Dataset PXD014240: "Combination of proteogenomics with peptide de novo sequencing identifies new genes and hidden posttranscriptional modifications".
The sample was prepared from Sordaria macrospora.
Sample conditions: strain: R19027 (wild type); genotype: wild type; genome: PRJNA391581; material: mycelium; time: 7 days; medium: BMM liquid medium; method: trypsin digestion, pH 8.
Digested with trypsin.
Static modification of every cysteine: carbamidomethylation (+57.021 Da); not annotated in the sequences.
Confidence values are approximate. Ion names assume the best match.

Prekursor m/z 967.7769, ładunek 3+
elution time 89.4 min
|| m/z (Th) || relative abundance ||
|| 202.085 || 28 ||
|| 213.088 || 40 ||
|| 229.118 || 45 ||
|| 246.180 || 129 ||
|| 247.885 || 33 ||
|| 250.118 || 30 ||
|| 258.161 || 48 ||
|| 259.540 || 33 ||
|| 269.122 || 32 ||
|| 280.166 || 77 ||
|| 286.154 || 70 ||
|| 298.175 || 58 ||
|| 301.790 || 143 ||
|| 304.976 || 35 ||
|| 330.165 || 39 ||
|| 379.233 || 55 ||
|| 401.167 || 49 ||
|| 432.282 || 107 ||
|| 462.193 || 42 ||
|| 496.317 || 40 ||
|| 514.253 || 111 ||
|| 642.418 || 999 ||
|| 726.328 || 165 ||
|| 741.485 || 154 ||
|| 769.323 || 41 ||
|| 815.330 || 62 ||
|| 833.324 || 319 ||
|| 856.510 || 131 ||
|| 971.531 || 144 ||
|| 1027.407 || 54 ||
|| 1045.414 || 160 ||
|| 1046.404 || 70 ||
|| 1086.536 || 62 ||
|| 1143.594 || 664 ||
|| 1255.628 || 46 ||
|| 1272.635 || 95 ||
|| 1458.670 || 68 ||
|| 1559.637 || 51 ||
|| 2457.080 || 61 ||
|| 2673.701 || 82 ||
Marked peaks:
y2+ +VK	246.18
y4+ +SV	432.28
y6+ +PL	642.42
y7+ +V	741.49
y8+ +D	856.51
y9+ +D	971.53
y11+ +GD	1143.59
y12+ +E	1272.64
y14+ +DA	1458.67
b2+ +WV	286.15
b7+	833.32
b9+ +PD	1045.41
y12-NH3+	1255.63
b7-H2O+	815.33
b9-H2O+	1027.41
a2+	258.16
int PD	213.09
int LD	229.12
int PLS-H2O	280.17
int PLS	298.18
int TLD	330.17
int DPST	401.17
int PSTLD	514.25
Match: WVMDGPM[+15.9949]PDPSTLDAEGDDDVPLSVVK [0.45]; WVM[+15.9949]DGPMPDPSTLDAEGDDDVPLSVVK [0.40]
Observed mass: 2900.309 Da